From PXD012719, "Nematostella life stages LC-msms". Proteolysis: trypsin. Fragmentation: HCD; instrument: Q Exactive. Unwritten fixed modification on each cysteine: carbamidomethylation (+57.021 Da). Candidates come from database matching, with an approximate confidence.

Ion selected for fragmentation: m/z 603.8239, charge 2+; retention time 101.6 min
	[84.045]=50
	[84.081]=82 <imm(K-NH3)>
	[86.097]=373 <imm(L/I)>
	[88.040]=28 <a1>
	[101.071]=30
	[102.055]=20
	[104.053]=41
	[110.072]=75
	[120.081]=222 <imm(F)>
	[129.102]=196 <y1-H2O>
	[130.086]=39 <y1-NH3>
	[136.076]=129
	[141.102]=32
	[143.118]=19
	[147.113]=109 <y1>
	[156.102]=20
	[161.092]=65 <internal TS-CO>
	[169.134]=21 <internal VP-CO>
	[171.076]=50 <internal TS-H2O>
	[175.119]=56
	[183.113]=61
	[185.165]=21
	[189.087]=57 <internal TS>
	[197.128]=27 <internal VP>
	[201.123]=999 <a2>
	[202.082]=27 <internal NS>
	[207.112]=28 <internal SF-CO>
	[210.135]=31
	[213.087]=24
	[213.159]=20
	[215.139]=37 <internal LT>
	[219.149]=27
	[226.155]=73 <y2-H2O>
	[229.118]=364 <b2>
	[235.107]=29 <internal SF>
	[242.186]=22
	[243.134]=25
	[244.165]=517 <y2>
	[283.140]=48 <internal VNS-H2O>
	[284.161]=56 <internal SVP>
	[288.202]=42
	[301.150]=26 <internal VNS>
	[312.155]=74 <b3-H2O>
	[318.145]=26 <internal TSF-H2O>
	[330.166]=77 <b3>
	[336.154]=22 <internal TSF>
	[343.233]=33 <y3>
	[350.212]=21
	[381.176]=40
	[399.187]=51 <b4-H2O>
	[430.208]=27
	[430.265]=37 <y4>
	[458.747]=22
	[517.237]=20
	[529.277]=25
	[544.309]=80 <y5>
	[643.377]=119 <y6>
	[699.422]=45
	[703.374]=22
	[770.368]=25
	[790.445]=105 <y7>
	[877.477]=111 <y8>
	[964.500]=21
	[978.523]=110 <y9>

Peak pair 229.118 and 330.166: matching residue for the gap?
gap=101.048; residue=threonine (T); residue mass=101.048

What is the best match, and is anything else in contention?
DLTSFVNSVPK
How sure: 0.99

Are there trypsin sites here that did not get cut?
Missed sites: 0.

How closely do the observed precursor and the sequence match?
Computed m/z 603.8219, giving +3.3 ppm error.